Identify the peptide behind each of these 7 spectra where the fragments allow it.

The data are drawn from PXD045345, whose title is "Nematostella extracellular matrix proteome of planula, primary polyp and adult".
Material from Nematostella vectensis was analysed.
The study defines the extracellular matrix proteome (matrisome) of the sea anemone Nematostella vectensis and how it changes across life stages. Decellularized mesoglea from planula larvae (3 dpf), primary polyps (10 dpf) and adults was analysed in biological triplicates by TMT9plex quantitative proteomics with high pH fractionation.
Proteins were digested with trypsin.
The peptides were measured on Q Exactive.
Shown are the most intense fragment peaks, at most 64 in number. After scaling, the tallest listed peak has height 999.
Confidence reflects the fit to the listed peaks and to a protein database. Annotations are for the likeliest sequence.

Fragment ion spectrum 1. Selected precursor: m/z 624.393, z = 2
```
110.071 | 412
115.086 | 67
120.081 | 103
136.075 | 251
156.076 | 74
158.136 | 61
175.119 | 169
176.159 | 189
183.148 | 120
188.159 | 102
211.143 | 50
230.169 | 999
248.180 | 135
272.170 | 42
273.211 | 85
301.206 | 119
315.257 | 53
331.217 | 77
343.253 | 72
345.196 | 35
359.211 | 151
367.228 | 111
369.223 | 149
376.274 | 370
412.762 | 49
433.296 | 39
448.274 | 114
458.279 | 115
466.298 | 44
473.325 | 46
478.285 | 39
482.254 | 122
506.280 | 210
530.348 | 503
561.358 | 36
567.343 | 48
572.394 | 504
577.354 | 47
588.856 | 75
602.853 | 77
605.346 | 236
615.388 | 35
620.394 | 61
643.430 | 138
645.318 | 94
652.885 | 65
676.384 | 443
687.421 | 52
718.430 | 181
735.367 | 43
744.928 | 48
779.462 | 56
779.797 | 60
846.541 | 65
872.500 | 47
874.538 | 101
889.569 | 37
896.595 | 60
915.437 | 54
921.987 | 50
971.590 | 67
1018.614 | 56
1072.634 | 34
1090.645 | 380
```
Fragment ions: 376.27 [y1 +K(tmt)], 433.30 [y2 +G], 530.35 [y3 +P], 643.43 [y4 +L], 889.57 [y6 +FV], 359.21 [b1 +(tmt)-E], 506.28 [b2 +F], 605.35 [b3 +V], 718.43 [b4 +L], 872.50 [b6 +PG], 331.22 [a1], 478.29 [a2], 577.35 [a3], 615.39 [p-H2O(2+)], 120.08 [F immonium], 230.17 [tag ion]
What it could be: {"(tmt)-EFVLPGK(tmt)": "probable"}
Matched intensity: 38%

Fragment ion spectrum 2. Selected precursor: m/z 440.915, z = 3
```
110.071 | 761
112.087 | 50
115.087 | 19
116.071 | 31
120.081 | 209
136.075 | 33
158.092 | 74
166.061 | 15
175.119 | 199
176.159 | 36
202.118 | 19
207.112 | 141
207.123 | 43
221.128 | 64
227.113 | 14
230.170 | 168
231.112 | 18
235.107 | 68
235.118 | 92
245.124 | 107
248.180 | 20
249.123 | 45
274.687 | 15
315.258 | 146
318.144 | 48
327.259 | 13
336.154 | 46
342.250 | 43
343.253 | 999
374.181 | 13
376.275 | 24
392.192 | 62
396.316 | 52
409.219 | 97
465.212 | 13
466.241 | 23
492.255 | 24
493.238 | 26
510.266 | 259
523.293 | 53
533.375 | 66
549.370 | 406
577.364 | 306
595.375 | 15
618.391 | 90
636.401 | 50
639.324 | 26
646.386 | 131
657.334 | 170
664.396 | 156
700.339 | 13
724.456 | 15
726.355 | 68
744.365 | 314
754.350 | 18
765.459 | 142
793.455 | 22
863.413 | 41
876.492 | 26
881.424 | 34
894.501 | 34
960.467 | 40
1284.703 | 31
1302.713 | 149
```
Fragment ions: 175.12 [y1 +R], 409.22 [y3 +FS], 510.27 [y4 +T], 657.33 [y5 +F], 744.37 [y6 +S], 881.42 [y7 +H], 343.25 [b1 +(tmt)-I], 577.36 [b3 +PH], 664.40 [b4 +S], 158.09 [y1-NH3], 245.12 [y2-NH3], 392.19 [y3-NH3], 492.26 [y4-H2O], 493.24 [y4-NH3], 639.32 [y5-H2O], 726.36 [y6-H2O], 863.41 [y7-H2O], 960.47 [y8-H2O], 646.39 [b4-H2O], 793.46 [b5-H2O], 894.50 [b6-H2O], 315.26 [a1], 549.37 [a3], 636.40 [a4], 207.11 [SF-CO internal], 207.12 [PH-CO internal], 221.13 [FT-CO internal], 231.11 [FT-H2O internal], 235.11 [SF internal], 235.12 [PH internal], 249.12 [FT internal], 318.14 [SFT-H2O internal], 336.15 [SFT internal], 110.07 [H immonium], 112.09 [R-NH3 immonium], 120.08 [F immonium], 230.17 [tag ion]
What it could be: {"(tmt)-IPHSFTFSR": "confident"}
Matched intensity: 85%

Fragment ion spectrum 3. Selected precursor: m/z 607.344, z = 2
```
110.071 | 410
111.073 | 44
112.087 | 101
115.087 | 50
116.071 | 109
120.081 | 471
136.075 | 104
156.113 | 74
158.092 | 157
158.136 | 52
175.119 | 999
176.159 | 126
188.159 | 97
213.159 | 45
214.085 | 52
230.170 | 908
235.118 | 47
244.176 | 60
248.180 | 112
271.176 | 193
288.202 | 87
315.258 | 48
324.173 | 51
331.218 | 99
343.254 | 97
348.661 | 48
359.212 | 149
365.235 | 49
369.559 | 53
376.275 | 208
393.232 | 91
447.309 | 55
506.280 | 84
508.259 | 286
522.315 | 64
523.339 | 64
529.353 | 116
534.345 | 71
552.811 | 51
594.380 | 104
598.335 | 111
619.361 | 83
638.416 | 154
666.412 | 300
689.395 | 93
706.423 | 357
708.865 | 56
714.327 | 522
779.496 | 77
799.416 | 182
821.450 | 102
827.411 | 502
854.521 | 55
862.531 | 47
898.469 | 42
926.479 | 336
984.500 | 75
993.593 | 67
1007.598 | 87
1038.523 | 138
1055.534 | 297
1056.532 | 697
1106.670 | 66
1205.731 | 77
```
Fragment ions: no assignments
What it could be: unassigned

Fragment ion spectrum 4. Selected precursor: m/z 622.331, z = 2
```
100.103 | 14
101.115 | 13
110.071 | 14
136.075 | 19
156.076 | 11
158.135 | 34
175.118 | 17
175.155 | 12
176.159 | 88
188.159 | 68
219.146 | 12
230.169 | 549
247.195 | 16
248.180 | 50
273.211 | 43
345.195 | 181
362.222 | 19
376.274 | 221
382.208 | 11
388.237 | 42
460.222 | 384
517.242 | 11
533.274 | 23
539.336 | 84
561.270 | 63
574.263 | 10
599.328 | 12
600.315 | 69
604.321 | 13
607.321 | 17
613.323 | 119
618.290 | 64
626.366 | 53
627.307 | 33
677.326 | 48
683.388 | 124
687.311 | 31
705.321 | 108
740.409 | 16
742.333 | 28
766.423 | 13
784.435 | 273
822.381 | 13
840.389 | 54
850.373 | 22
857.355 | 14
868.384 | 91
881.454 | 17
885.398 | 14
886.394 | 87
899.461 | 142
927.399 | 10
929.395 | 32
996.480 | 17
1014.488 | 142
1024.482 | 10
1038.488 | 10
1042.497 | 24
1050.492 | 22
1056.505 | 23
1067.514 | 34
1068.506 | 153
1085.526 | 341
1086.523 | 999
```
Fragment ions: no assignments
What it could be: unassigned

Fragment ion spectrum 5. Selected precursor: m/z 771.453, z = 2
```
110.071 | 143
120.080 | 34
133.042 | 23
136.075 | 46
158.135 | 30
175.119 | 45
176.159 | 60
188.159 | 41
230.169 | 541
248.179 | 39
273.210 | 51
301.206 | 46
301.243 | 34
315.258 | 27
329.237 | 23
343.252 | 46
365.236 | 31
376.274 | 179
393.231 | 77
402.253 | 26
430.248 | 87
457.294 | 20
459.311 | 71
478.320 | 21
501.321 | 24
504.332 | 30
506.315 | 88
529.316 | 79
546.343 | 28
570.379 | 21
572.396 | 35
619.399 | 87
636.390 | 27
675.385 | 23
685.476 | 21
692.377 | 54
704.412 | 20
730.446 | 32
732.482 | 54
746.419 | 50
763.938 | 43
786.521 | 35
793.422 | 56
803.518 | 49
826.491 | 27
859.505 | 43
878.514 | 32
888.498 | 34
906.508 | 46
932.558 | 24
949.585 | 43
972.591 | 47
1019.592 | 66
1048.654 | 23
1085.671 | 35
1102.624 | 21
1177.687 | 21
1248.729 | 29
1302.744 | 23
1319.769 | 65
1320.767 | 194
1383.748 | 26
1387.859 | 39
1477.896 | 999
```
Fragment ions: 376.27 [y1 +K(tmt)], 393.23 [b1 +(tmt)-Y], 506.32 [b2 +L], 619.40 [b3 +L], 732.48 [b4 +L], 803.52 [b5 +A], 932.56 [b6 +E], 1019.59 [b7 +S], 459.31 [y2-CH4SO], 546.34 [y3-CH4SO], 675.39 [y4-CH4SO], 746.42 [y5-CH4SO], 859.51 [y6-CH4SO], 972.59 [y7-CH4SO], 1085.67 [y8-CH4SO], 1102.62 [b8-CH4SO], 365.24 [a1], 478.32 [a2], 136.08 [Y immonium], 230.17 [tag ion]
What it could be: {"(tmt)-YLLLAESM(ox)K(tmt)": "probable"}
Matched intensity: 36%

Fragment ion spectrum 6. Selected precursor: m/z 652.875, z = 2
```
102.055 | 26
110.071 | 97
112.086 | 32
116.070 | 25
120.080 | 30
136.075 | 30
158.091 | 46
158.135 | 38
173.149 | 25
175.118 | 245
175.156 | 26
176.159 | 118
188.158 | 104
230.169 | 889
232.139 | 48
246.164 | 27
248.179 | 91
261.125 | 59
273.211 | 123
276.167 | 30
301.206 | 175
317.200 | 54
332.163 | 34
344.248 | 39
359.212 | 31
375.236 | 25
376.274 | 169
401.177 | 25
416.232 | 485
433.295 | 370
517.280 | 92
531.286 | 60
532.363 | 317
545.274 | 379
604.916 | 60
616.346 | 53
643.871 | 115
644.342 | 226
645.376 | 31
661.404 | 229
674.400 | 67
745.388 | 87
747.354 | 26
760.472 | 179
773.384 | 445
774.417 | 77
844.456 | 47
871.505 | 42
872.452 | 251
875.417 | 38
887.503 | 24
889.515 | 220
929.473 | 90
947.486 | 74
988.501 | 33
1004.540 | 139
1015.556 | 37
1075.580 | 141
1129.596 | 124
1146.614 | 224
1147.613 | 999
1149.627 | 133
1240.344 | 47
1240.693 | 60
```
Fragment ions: 376.27 [y1 +K(tmt)], 433.30 [y2 +G], 661.40 [y4 +DL], 760.47 [y5 +V], 889.52 [y6 +E], 1004.54 [y7 +D], 301.21 [b1 +(tmt)-A], 416.23 [b2 +D], 545.27 [b3 +E], 644.34 [b4 +V], 872.45 [b6 +DL], 929.47 [b7 +G], 871.51 [y6-H2O], 273.21 [a1], 517.28 [a3], 616.35 [a4], 844.46 [a6], 643.87 [p-H2O(2+)], 102.06 [E immonium], 230.17 [tag ion]
What it could be: {"(tmt)-ADEVDLGK(tmt)": "probable"}
Matched intensity: 49%

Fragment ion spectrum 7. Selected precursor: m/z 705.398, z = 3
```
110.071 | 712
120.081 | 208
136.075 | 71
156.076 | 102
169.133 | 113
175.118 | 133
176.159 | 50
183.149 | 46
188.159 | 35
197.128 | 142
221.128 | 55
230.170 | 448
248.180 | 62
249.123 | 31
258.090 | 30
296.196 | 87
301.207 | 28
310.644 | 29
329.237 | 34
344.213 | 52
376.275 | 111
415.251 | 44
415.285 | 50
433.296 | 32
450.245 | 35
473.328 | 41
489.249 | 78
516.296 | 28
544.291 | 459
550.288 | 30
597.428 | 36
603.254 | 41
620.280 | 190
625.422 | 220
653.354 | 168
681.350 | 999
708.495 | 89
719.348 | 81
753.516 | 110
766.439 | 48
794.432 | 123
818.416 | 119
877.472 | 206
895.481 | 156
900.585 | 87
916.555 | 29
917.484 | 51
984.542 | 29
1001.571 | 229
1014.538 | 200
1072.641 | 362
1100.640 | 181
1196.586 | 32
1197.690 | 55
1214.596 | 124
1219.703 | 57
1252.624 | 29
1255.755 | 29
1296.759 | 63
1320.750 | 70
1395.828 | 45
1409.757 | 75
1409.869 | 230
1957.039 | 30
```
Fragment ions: 175.12 [y1 +R], 620.28 [y5], 310.64 [y5(2+)], 719.35 [y6 +V], 818.42 [y7 +V], 917.48 [y8 +V], 1014.54 [y9 +P], 344.21 [b1 +(tmt)-N], 1001.57 [b7], 1100.64 [b8 +V], 1197.69 [b9 +P], 1296.76 [b10 +V], 1395.83 [b11 +V], 603.25 [y5-NH3], 450.25 [y8-H2O(2+)], 877.47 [y16-NH3(2+)], 984.54 [b7-NH3], 1072.64 [a8], 296.20 [VPV internal], 120.08 [F immonium], 230.17 [tag ion]
What it could be: {"(tmt)-NRPSLFGVPVVVPC(cam)TSR": "probable"}
Matched intensity: 36%